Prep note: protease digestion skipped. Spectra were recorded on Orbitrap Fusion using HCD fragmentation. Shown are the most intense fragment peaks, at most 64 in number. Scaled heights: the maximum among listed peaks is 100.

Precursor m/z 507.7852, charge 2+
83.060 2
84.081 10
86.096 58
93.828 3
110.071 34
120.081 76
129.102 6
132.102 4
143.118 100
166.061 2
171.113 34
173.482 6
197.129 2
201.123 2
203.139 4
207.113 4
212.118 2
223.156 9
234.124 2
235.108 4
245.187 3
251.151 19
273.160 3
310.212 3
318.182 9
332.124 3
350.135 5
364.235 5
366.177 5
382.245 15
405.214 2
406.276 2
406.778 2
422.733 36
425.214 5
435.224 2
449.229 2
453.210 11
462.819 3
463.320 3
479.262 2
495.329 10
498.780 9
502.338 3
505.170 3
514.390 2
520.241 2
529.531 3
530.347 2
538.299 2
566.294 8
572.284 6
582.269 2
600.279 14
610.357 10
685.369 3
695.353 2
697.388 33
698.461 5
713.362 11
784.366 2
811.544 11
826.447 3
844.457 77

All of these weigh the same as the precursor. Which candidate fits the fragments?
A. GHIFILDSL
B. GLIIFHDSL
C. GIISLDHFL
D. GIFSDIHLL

Option D, GIFSDIHLL.

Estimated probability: 0.99
Fragment assignments: Imm-L/I (86.096), Imm-H (110.071), Imm-F (120.081), y1+ (132.102), a2+ (143.118), b2+ (171.113), int FS-CO (207.113), int IH-CO (223.156), int FS (235.108), y2+ (245.187), int IH (251.151), b3+ (318.182), int FSD-H2O (332.124), int FSD (350.135), y3-H2O+ (364.235), int DIH (366.177), y3+ (382.245), b4+ (405.214), y7++ (422.733), int SDIH (453.210), int DIHL (479.262), y4+ (495.329), precursor-H2O++ (498.780), b5+ (520.241), y5+ (610.357), y6+ (697.388), y7-H2O+ (826.447), y7+ (844.457)